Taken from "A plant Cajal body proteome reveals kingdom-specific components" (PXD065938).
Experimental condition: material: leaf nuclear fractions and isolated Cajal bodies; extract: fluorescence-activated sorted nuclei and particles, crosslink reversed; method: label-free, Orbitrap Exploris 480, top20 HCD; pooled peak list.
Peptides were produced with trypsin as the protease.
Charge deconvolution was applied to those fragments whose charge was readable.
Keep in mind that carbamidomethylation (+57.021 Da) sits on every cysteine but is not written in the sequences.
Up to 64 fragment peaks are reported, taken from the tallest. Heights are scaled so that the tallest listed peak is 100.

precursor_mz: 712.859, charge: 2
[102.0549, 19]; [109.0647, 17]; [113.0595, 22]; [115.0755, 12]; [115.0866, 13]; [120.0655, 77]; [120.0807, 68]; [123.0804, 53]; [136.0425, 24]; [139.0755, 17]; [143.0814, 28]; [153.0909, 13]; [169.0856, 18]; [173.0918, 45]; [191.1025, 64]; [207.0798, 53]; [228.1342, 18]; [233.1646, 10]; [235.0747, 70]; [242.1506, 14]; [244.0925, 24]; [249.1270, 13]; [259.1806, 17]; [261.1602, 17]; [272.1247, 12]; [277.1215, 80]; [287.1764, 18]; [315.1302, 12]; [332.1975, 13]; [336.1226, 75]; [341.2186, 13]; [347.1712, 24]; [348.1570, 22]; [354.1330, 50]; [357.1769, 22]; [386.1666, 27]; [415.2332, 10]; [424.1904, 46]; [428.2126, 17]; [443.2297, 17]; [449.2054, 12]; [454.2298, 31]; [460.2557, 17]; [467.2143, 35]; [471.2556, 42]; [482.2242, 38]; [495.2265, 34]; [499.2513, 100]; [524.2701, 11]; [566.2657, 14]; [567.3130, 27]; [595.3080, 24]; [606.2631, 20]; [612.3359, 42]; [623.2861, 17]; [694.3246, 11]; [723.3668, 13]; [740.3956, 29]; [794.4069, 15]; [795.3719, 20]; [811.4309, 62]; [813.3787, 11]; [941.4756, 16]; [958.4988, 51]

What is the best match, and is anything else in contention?
AAENLIQAFIM[Dioxidation]AT, 0.90

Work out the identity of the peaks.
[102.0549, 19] y1-H2O; [109.0647, 17] n/a; [113.0595, 22] n/a; [115.0755, 12] n/a; [115.0866, 13] a2; [120.0655, 77] y1; [120.0807, 68] imm F; [123.0804, 53] n/a; [136.0425, 24] n/a; [139.0755, 17] n/a; [143.0814, 28] b2; [153.0909, 13] n/a; [169.0856, 18] n/a; [173.0918, 45] y2-H2O; [191.1025, 64] y2; [207.0798, 53] M[Dioxidation]A-CO internal; [228.1342, 18] NL internal; [233.1646, 10] FI-CO internal; [235.0747, 70] M[Dioxidation]A internal; [242.1506, 14] IQ internal; [244.0925, 24] EN internal; [249.1270, 13] IM[Dioxidation]-CO internal; [259.1806, 17] n/a; [261.1602, 17] FI internal; [272.1247, 12] b3; [277.1215, 80] IM[Dioxidation] internal; [287.1764, 18] n/a; [315.1302, 12] AEN internal; [332.1975, 13] AFI internal; [336.1226, 75] y3-H2O; [341.2186, 13] NLI internal; [347.1712, 24] QAF internal; [348.1570, 22] IM[Dioxidation]A internal; [354.1330, 50] y3; [357.1769, 22] ENL internal; [386.1666, 27] b4; [415.2332, 10] n/a; [424.1904, 46] FIM[Dioxidation] internal; [428.2126, 17] AENL internal; [443.2297, 17] n/a; [449.2054, 12] y4-H2O; [454.2298, 31] n/a; [460.2557, 17] IQAF internal; [467.2143, 35] y4; [471.2556, 42] a5; [482.2242, 38] b5-NH3; [495.2265, 34] AFIM[Dioxidation] internal; [499.2513, 100] b5; [524.2701, 11] n/a; [566.2657, 14] n/a; [567.3130, 27] n/a; [595.3080, 24] b6-NH3; [606.2631, 20] n/a; [612.3359, 42] b6; [623.2861, 17] n/a; [694.3246, 11] n/a; [723.3668, 13] b7-NH3; [740.3956, 29] b7; [794.4069, 15] b8-NH3; [795.3719, 20] y7-H2O; [811.4309, 62] b8; [813.3787, 11] y7; [941.4756, 16] b9-NH3; [958.4988, 51] b9